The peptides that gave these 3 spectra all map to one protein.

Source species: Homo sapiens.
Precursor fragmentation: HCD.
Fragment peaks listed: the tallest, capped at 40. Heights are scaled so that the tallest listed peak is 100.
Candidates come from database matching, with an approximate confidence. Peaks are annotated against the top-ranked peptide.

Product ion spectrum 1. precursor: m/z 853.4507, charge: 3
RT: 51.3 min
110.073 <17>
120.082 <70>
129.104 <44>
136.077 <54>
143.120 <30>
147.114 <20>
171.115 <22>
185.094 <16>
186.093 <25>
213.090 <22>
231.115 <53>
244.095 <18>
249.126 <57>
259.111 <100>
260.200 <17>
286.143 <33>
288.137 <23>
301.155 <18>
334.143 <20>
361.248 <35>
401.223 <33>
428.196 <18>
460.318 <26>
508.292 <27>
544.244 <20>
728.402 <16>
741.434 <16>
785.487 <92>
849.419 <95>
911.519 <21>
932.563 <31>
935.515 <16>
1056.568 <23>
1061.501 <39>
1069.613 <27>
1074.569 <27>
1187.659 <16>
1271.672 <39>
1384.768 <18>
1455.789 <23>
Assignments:
y_1 +K 147.114
y_2 +L 260.200
y_3 +T 361.248
y_4 +V 460.318
y_7 +PVE 785.487
y_8 +F 932.563
y_9 +H 1069.613
y_11 +SD 1271.672
y_12 +I 1384.768
y_13 +A 1455.789
y_13^2 728.402
y_19^2 1056.568
b_3 +EFG 334.143
y_1-18 129.104
b_2-18 259.111
b_5-18 544.244
a_2 249.126
int GL-28 143.120
int GL 171.115
int DQ 244.095
int GLD 286.143
int TQA 301.155
immonium H 110.073
immonium F 120.082
Plausible peptides:
1. EFGLDQTQALAISDHFPVEVTLK [confident]

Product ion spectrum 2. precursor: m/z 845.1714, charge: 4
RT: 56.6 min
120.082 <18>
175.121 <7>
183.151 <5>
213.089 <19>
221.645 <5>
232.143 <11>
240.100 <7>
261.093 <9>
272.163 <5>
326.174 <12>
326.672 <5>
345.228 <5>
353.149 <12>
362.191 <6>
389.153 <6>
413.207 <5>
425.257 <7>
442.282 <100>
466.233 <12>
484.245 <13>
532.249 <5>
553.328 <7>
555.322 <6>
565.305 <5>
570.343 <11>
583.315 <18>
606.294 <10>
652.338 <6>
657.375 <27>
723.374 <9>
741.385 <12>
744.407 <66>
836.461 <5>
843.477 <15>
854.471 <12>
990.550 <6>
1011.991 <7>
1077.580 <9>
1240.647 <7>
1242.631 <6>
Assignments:
y_1 +R 175.121
y_2 +G 232.143
y_3 +L 345.228
y_4 +P 442.282
y_4^2 221.645
y_5 +Q 570.343
y_6 +S 657.375
y_7 +S 744.407
y_8 +V 843.477
y_9 +F 990.550
y_10 +S 1077.580
y_11 +Y 1240.647
y_18^2 1011.991
b_2 +PD 213.089
b_3 +L 326.174
b_4 +S 413.207
b_5 +A 484.245
b_6 +V 583.315
b_8 +SA 741.385
b_9 +L 854.471
y_4-17 425.257
b_5-18 466.233
b_6-18 565.305
b_7-18 652.338
b_8-18 723.374
b_9-18 836.461
a_6 555.322
int ME 261.093
int LSA 272.163
int MEQ 389.153
immonium F 120.082
Plausible peptides:
1. PDLSAVSALMEQINSVSEHEYSFVSSQPLGR [confident]

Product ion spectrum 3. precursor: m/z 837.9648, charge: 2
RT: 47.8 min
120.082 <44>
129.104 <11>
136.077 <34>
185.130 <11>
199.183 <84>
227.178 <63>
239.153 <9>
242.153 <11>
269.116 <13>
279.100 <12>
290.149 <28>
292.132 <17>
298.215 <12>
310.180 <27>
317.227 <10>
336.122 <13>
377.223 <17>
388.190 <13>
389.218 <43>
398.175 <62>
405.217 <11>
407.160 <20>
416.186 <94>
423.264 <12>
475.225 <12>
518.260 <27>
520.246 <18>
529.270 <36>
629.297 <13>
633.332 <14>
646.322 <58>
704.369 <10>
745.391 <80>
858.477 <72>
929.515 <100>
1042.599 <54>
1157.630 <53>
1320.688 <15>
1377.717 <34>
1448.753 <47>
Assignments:
y_2 +RD 290.149
y_3 +V 389.218
y_4 +E 518.260
y_5 +Q 646.322
y_6 +V 745.391
y_7 +L 858.477
y_8 +A 929.515
y_9 +L 1042.599
y_10 +D 1157.630
y_11 +Y 1320.688
y_12 +G 1377.717
y_13 +A 1448.753
b_2 +IL 227.178
b_3 +A 298.215
b_6 +GYD 633.332
y_5-17 629.297
a_2 199.183
int LA 185.130
int LAG 242.153
int YD 279.100
int AGY 292.132
int GYD 336.122
int LAGY 405.217
int AGYD 407.160
immonium Y 136.077
Plausible peptides:
1. ILAGYDLALVQEVRD [confident]

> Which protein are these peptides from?
Deoxyribonuclease-1-like 2 (DNASE1L2, Q92874).

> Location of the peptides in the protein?
ILAGYDLALVQEVRD (49-63), PDLSAVSALMEQINSVSEHEYSFVSSQPLGR (64-94), EFGLDQTQALAISDHFPVEVTLK (274-296).

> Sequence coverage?
23% (69 of 299 residues).